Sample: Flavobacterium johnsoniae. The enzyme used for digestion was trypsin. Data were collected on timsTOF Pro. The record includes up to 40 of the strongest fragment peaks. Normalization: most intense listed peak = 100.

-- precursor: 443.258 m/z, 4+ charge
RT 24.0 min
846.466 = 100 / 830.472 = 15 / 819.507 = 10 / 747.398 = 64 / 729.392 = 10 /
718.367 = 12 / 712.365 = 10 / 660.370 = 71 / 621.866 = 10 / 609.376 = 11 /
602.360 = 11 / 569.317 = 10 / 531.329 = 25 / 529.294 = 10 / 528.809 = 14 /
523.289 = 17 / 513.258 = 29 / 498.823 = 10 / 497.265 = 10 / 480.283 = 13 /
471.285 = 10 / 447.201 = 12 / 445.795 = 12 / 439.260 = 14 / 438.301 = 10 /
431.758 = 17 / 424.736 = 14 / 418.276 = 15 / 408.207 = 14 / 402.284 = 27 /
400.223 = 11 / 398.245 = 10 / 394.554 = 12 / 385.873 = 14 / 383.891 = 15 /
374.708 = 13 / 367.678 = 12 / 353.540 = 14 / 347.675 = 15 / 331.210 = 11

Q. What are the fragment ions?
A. 402.284 -> y3+ | 480.283 -> y8++ | 528.809 -> y9++ | 529.294 -> b5+ | 531.329 -> y4+ | 660.370 -> y5+ | 729.392 -> y6-H2O+ | 747.398 -> y6+ | 846.466 -> y7+

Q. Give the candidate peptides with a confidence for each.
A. DKTAIGKPLVSEEVRK (99%)

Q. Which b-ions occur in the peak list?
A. b5.